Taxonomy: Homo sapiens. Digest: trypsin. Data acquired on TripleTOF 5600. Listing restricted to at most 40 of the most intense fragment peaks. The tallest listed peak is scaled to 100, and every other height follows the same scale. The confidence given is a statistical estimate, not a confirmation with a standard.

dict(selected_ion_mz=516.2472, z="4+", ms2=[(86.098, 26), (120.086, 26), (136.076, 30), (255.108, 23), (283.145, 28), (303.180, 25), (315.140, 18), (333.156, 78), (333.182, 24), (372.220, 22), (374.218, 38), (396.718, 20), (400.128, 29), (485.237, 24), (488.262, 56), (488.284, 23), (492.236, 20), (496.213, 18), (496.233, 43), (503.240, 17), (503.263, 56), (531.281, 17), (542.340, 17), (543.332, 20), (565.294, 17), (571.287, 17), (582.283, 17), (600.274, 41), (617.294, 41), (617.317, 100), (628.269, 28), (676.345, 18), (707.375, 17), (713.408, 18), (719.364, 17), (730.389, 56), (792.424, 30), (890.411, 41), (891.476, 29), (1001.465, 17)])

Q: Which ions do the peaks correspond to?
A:
303.180 → y2
374.218 → y3
503.263 → y4
617.294 → y5
730.389 → y6
890.411 → y7
333.156 → b3
496.213 → b4
485.237 → y4-18
600.274 → y5-17
1001.465 → y8-17
315.140 → b3-18
86.098 → Imm-L/I
136.076 → Imm-Y

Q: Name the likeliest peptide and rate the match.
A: NAFYIGSYQQC[+57.0215]INEAQR (99%)

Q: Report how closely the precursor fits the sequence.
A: Calculation gives m/z 516.2416, hence an error of +10.8 ppm.

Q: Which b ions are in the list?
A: b3 and b4.